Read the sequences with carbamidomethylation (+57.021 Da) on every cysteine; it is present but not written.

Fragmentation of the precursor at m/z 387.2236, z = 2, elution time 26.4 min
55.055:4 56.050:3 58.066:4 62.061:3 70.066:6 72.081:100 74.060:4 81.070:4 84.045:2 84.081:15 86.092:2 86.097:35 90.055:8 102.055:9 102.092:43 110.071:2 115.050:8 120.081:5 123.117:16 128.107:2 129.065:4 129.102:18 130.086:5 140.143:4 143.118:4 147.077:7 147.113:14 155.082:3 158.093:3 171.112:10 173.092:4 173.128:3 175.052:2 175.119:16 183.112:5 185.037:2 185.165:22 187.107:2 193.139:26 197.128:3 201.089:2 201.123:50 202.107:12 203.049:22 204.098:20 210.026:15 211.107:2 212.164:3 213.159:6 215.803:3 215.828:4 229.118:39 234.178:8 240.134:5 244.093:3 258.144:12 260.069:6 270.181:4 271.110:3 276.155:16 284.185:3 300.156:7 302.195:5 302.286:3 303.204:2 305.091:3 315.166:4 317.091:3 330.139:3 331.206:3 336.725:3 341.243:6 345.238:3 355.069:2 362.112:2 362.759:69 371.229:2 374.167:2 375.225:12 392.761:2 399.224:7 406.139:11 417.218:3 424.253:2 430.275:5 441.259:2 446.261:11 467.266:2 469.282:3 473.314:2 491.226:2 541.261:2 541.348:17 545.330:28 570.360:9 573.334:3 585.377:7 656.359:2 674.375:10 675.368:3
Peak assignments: 147.113 y1+ +K, 276.155 y2+ +E, 375.225 y3+ +V, 446.261 y4+ +A, 545.330 y5+ +V, 674.375 y6+ +E, 229.118 b2+ +VE, 399.224 b4+ +VA, 129.102 y1-H2O+, 130.086 y1-NH3+, 258.144 y2-H2O+, 656.359 y6-H2O+, 211.107 b2-H2O+, 201.123 a2+, 371.229 a4+, 270.181 VAV internal, 300.156 EVA internal, 72.081 immonium V, 84.045 immonium E-H2O, 84.081 immonium K-NH3, 102.055 immonium E
Best hit: VEVAVEK
ID confidence: confident
Close rivals: -
Modifications: none
Chemical formula: C34H60N8O12
Mass error: -0.5 ppm
Matched intensity: 39%
Backbone bonds with an ion: 6 of 6
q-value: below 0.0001
Measured neutral mass: 772.433 Da

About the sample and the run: Cleavage enzyme: trypsin. MS instrument: Q Exactive HF-X | fragmentation: HCD.